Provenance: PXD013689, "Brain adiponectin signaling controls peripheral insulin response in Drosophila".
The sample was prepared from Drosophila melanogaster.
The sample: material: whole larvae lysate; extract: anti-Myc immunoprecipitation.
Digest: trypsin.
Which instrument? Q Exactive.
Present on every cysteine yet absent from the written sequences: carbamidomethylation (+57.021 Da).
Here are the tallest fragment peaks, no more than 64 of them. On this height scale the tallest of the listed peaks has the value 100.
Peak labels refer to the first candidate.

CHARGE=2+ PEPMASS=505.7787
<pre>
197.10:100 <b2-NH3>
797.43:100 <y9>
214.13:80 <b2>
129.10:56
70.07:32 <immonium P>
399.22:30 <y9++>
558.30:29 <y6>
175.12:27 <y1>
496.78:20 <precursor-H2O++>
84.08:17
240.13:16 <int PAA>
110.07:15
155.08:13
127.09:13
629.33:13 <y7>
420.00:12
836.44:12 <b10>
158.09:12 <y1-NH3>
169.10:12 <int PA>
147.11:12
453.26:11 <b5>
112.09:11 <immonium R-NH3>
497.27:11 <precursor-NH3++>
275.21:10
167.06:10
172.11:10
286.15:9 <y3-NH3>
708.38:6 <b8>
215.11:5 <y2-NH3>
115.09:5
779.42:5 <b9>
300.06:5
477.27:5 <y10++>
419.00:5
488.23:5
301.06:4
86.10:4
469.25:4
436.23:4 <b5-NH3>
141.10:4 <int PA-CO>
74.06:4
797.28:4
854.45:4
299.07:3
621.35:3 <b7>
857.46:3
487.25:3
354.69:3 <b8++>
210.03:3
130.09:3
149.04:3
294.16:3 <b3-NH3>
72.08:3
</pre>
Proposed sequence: GRPAAPASAGR
ID confidence: 0.99
Elemental formula: C41H71N17O13; Calculated monoisotopic mass: 1009.5417 Da; Precursor mass error: +1.1 ppm; Explained intensity: 71%; Observed mass: 1009.543 Da; Order not fixed by the main ion series: P3-A4, P6-A7